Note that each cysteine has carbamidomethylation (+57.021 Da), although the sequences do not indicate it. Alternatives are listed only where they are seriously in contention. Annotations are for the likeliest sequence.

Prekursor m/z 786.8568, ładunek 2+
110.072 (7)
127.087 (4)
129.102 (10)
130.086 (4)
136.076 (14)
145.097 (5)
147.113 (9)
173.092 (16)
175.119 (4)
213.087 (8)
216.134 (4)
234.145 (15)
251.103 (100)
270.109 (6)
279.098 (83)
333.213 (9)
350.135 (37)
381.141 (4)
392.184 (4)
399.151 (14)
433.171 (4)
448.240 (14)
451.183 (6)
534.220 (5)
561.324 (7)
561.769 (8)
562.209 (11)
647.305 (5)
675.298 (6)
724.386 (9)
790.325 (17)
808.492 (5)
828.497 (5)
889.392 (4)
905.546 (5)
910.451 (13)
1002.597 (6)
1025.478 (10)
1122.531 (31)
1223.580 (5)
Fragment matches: 147.113 (y1 +K), 234.145 (y2 +S), 333.213 (y3 +V), 448.240 (y4 +D), 561.324 (y5 +I), 724.386 (y6 +Y), 910.451 (y8 +GE), 1025.478 (y9 +D), 1122.531 (y10 +P), 561.769 (y10^2+), 1223.580 (y11 +T), 279.098 (b2 +DY), 350.135 (b3 +A), 451.183 (b4 +T), 129.102 (y1-18), 130.086 (y1-17), 216.134 (y2-18), 433.171 (b4-18), 251.103 (a2), 145.097 (AT-28 internal), 173.092 (AT internal), 213.087 (PD internal), 270.109 (PDG internal), 392.184 (YID internal), 399.151 (PDGE internal), 675.298 (PDGEYI internal), 136.076 (imm Y)
Rank 1: DYATPDGEYIDVSK
Confidence in the match: firm, 99%
Calculated monoisotopic mass: 1571.6991 Da
Precursor mass error: -0.1 ppm
Explained intensity: 85%
Cleavages seen: 11 of 13
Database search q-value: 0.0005
Measured neutral mass: 1571.699 Da
Residues the ladder does not order: D1-Y2, G7-E8

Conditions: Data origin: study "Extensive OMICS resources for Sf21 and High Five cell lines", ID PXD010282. Species listed for the study: Spodoptera frugiperda and Trichoplusia ni. The sample: strain: Sf21; material: cells; extract: tryptic peptides, high pH reversed-phase prefractionated; method: MaxQuant Andromeda peak list, HCD FTMS. Digest: trypsin. Multiply charged fragments may be listed at their singly charged m/z, since the data were charge-deconvoluted.